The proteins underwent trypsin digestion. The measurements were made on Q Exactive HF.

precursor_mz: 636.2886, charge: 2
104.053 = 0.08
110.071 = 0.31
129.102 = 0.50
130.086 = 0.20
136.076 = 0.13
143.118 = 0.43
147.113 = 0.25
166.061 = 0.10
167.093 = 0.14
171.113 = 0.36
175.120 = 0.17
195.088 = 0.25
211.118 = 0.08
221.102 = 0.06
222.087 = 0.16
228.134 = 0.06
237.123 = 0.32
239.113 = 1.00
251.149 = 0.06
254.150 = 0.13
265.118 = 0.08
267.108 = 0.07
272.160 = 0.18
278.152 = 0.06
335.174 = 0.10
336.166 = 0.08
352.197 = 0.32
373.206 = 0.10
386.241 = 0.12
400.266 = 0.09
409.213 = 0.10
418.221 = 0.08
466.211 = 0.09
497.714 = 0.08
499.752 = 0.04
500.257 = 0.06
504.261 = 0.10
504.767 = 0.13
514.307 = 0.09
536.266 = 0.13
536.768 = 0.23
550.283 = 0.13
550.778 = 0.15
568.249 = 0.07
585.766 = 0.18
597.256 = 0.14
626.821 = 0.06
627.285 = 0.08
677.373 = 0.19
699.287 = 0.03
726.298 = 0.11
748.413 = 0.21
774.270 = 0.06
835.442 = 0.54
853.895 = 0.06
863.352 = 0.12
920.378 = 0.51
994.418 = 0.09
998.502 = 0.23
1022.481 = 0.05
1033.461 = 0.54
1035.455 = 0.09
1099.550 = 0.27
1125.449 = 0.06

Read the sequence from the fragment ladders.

Precursor at m/z 636.2886 and 2+, hence neutral mass 1270.563 Da.

Reading from the C-terminal end, the y series starts at water plus a proton (19.018):
y1 147.113: +128.095 = K
y2 278.152: +131.039 = M
y3 335.174: +57.022 = G
y4 466.211: +131.037 = M
y5 597.256: +131.045 = M
y6 726.298: +129.042 = E
y7 863.352: +137.054 = H
y8 920.378: +57.026 = G
y9 1033.461: +113.083 = L/I
Taking the last y ion from MH+ leaves 238.11 = a gap consistent with H + T

Start at 1.007 (a proton) and follow the b series from the N-terminus:
b2 239.113: +238.106 = a gap consistent with H + T
b3 352.197: +113.084 = L/I
b4 409.213: +57.016 = G
b(n) 994.418: +585.205 = a stretch that the mass alone does not identify
b(n) 1125.449: +131.031 = M
From the final b ion to the whole peptide (MH+ minus water): 128.11 = K

These steps get as far as {238.106}LGHEMMGMK, leaving the gaps open. Read L as L or I.

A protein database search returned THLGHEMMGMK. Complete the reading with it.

- TH: calculated 238.107, observed 238.106
Peptide mass: 1270.562 Da (calculated).

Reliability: very strong, 99%
Fragment ions: 104.053 -> imm M | 110.071 -> imm H | 129.102 -> y1-18 | 130.086 -> y1-17 | 147.113 -> y1 | 167.093 -> internal-GH-28 | 195.088 -> internal-GH | 211.118 -> a2 | 221.102 -> b2-18 | 239.113 -> b2 | 251.149 -> internal-HL | 267.108 -> internal-HE | 278.152 -> y2 | 335.174 -> y3 | 352.197 -> b3 | 409.213 -> b4 | 466.211 -> y4 | 497.714 -> b9^2+ | 585.766 -> y10^2+ | 597.256 -> y5 | 627.285 -> p-18^2+ | 726.298 -> y6 | 863.352 -> y7 | 920.378 -> y8 | 994.418 -> b9 | 1033.461 -> y9 | 1125.449 -> b10
Apparently also in the isolation window: AVTYSAYNPKR (2+), giving 171.113 -> b2 | 175.120 -> y1 | 272.160 -> b3 | 400.266 -> y3 | 514.307 -> y4 | 677.373 -> y5 | 748.413 -> y6 | 835.442 -> y7 | 998.502 -> y8 | 1099.550 -> y9